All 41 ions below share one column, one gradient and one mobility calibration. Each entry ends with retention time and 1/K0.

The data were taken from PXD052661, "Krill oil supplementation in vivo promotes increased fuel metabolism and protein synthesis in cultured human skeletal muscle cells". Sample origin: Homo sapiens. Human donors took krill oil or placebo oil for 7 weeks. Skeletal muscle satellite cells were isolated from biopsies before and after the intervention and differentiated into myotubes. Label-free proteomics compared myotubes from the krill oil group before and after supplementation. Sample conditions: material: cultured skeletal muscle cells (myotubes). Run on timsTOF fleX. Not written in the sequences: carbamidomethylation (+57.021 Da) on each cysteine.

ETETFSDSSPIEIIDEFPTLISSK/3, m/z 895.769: 60.5 min, 1/K0 0.896
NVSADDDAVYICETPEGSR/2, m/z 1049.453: 23.6 min, 1/K0 1.050
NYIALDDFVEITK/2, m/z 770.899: 45.2 min, 1/K0 0.954
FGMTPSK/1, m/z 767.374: 11.5 min, 1/K0 1.159
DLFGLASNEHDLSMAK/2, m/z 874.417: 35.1 min, 1/K0 1.066
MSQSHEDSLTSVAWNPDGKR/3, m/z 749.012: 19.7 min, 1/K0 0.937
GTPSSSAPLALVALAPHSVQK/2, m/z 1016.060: 34.8 min, 1/K0 1.217
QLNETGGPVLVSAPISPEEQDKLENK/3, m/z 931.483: 30.4 min, 1/K0 0.922
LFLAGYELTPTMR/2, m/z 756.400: 42.1 min, 1/K0 1.006
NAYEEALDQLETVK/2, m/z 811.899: 36.5 min, 1/K0 0.978
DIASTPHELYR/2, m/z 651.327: 17.3 min, 1/K0 0.894
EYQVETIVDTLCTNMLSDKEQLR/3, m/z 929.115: 49.5 min, 1/K0 0.930
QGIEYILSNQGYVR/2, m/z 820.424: 32.9 min, 1/K0 0.981
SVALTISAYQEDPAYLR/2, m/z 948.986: 35.7 min, 1/K0 1.048
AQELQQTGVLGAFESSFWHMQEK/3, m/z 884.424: 50.7 min, 1/K0 1.000
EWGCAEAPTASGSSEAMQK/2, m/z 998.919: 18.6 min, 1/K0 1.040
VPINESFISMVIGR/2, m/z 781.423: 50.8 min, 1/K0 0.948
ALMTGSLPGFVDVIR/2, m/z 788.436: 48.6 min, 1/K0 0.957
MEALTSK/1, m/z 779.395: 9.0 min, 1/K0 1.156
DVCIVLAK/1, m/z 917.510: 24.8 min, 1/K0 1.268
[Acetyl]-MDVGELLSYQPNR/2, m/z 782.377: 51.4 min, 1/K0 0.989
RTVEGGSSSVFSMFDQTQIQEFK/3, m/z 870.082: 41.2 min, 1/K0 0.879
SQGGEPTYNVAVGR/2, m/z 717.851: 16.2 min, 1/K0 0.876
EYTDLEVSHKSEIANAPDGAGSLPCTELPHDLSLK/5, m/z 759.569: 33.6 min, 1/K0 0.919
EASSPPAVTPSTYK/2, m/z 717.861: 15.5 min, 1/K0 0.890
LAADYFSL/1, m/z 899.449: 42.8 min, 1/K0 1.252
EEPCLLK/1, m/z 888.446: 16.2 min, 1/K0 1.219
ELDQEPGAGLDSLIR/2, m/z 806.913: 35.6 min, 1/K0 0.950
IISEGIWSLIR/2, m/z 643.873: 47.5 min, 1/K0 0.856
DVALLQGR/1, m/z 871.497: 21.0 min, 1/K0 1.239
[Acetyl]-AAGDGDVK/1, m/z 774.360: 8.3 min, 1/K0 1.162
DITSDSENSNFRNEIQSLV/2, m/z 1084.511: 43.4 min, 1/K0 1.081
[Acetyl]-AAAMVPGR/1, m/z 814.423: 21.4 min, 1/K0 1.199
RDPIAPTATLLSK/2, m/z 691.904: 23.0 min, 1/K0 0.909
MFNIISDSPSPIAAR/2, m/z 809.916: 37.6 min, 1/K0 0.950
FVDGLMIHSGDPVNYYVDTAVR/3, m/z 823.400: 40.5 min, 1/K0 0.879
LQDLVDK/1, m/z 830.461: 13.2 min, 1/K0 1.202
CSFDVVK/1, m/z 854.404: 16.1 min, 1/K0 1.217
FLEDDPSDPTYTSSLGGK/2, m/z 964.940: 27.3 min, 1/K0 1.031
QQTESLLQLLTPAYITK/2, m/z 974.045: 54.7 min, 1/K0 1.082
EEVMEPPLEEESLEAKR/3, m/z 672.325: 25.7 min, 1/K0 0.864